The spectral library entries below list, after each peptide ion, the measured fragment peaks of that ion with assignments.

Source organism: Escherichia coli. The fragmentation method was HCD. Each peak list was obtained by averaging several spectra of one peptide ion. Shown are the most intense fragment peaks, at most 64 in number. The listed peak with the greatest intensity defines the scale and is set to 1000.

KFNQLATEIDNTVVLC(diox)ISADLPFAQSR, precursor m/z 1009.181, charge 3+
1687.887	82 b15 13C
1686.887	70 b15
1608.766	89
1573.811	94 b14
1509.711	110
1484.725	66
1474.743	90 b13
1396.634	202
1377.655	83
1334.625	89
1333.626	77
1313.671	64
1298.648	111
1297.138	79
1296.654	77
1248.610	98
1204.634	181 y11
1163.553	93
1162.588	125 y21++
1160.591	62 b10
1125.587	53
1091.550	479 y10
1060.529	59
1049.506	65
1045.557	81 b9
1032.459	111
1029.527	646
1029.015	104
1028.569	1000 b9-NH3
1028.036	147
1024.574	80
1023.588	123
1007.495	64
1004.517	247 y9
933.482	334 y8
932.472	84 b8
862.424	75
818.454	317 y7
803.438	61 b7
787.409	53 b14++
778.406	47 b14-H2O++
765.388	64
729.371	94 b13-NH3++
728.873	88 b13-H2O++
705.369	637 y6
702.390	74 b6
688.346	193 b12++
685.361	46 b6-NH3
679.341	221 b12-H2O++
631.354	54 b5
608.308	66 y5
581.295	47
461.247	56 y4
405.162	52
390.210	84 b3
360.199	45
306.094	93
284.125	49
278.099	60
262.152	116 y2
256.165	62
246.156	80
243.110	50 internal NQ
228.134	77
Confidence in the match: confident

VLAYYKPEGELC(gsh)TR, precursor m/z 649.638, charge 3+
1337.592	80 y9
1209.495	1000 y8
1191.483	91 y8-H2O
1080.448	374
983.396	100 y6
936.398	167
924.438	50 y13++
867.879	218 y12++
859.392	41
832.364	46 y11++
803.358	114
797.337	52 y4
750.834	49 y10++
746.365	100
731.329	88
682.355	52
669.297	155 y9++
631.309	99
605.257	78 y8++
604.774	69
603.255	217
577.285	53
576.268	194
553.339	412
440.253	93
398.173	78 internal AYY
348.194	63 internal LAY
343.202	46
332.147	368
325.189	123
314.172	201
299.140	78
292.167	396 internal YK
284.199	69 b3
276.168	42 y2
263.139	51
245.131	55
244.167	41
244.131	54
239.115	50
235.108	207 internal AY
229.155	246
227.104	102 internal PE
226.156	44 internal KP
217.138	49
217.118	79
215.140	62
213.161	390 b2
212.104	94
211.145	95
207.114	156 internal AY-CO
203.104	86
201.125	45
199.109	59 internal PE-CO
197.130	48
185.166	803 a2
185.129	51 internal LA
183.150	82
175.120	80 y1
171.114	74
157.135	69 internal LA-CO
156.078	44
136.076	481 imm(Y)
134.383	41
Confidence in the match: confident